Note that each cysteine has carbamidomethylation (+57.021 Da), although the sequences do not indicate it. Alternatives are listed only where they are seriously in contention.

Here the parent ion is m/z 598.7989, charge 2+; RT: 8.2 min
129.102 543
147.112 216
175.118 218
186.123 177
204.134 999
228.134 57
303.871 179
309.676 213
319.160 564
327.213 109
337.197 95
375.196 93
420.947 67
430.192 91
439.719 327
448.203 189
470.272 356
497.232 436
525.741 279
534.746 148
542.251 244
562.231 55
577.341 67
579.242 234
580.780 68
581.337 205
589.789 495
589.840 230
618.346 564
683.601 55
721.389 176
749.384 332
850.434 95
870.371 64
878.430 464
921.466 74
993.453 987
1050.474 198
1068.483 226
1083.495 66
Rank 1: IGRGPHMEDGK
Confidence in the match: 90%
PTMs: none; Calculated mass: 1195.5768 Da; Source protein: Ribosomal protein uL3-like (RPL3L, Q92901); Taxon: Homo sapiens; Measured neutral mass: 1195.583 Da
Fragment annotation:
129.10  y(1)-18
147.11  y(1)
186.12  y(2)-18
204.13  y(2)
309.68  b(6)(2+)
319.16  y(3)
327.21  b(3)
375.20  b(7)(2+)
430.19  y(4)-18
439.72  b(8)(2+)
448.20  y(4)
497.23  b(9)(2+)
525.74  b(10)(2+)
542.25  y(10)(2+)
579.24  y(5)
589.79  precursor-18(2+)
618.35  b(6)
721.39  a(7)
749.38  b(7)
850.43  a(8)
870.37  y(8)
878.43  b(8)
993.45  b(9)
1050.47  b(10)
1083.50  y(10)

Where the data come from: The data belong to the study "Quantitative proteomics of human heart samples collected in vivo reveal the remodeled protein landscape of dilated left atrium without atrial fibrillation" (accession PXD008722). The sample was prepared from Homo sapiens. Conditions of this sample: material: right atrium biopsy; clinical group: mitral valve regurgitation; fraction: 4. Cleaved with trypsin. Recorded with HCD fragmentation (instrument: Q Exactive).